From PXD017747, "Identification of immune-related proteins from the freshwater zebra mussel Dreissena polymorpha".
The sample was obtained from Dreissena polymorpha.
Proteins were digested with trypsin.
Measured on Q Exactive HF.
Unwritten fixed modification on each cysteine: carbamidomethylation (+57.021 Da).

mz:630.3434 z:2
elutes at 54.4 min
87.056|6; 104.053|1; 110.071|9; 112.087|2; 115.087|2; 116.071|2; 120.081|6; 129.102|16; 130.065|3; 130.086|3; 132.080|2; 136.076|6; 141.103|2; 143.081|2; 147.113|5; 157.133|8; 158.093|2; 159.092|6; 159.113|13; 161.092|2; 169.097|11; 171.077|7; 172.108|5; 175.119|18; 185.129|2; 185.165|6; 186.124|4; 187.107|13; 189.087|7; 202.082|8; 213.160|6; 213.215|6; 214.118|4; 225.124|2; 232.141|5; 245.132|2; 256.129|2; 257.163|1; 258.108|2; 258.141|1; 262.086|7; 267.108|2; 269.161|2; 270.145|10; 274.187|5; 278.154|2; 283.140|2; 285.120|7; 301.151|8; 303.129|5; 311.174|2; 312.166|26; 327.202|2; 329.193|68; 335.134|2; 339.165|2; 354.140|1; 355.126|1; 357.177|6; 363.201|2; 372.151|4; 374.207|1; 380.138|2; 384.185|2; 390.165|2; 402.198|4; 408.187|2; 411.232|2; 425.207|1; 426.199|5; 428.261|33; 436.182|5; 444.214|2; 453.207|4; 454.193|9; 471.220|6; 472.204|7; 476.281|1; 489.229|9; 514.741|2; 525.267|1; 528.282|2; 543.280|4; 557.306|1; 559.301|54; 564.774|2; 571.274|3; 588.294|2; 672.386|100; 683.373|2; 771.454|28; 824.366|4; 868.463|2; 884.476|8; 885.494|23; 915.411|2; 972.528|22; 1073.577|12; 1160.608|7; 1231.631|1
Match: VSTSNVLMVPGR
Conf.: very high
PTMs: none
Calculated mass: 1258.6704 Da
Share of listed intensity explained: 76%
Backbone bonds with an ion: 11 of 11
Observed mass: 1258.672 Da
Order not shown by the fragments: none
Marked peaks: 672.386 = y6, 329.193 = y3, 559.301 = y5, 428.261 = y4, 771.454 = y7, 312.166 = y3-17, 885.494 = y8, 972.528 = y9, 175.119 = y1, 187.107 = b2, 159.113 = a2, 1073.577 = y10, 169.097 = b2-18, 270.145 = b3-18, 489.229 = b5, 202.082 = int. SN, 301.151 = int. SNV, 189.087 = int. ST, 472.204 = b5-17, 285.120 = int. TSN-18, 1160.608 = y11, 171.077 = int. ST-18, 87.056 = Imm-N, 213.160 = int. VL, 185.165 = int. VL-28, 357.177 = b4-18, 471.220 = b5-18, 303.129 = int. TSN, 232.141 = y2, 186.124 = int. NV-28, 214.118 = int. NV, 402.198 = int. TSNV, 571.274 = b6-17, 411.232 = y4-17, 161.092 = int. ST-28, 245.132 = int. LM, 158.093 = y1-17, 588.294 = b6, 283.140 = int. SNV-18, 112.087 = Imm-R-17, 327.202 = int. NVL, 683.373 = b7-18, 528.282 = y10-18(2+), 868.463 = y8-17, 390.165 = int. STSN, 104.053 = Imm-M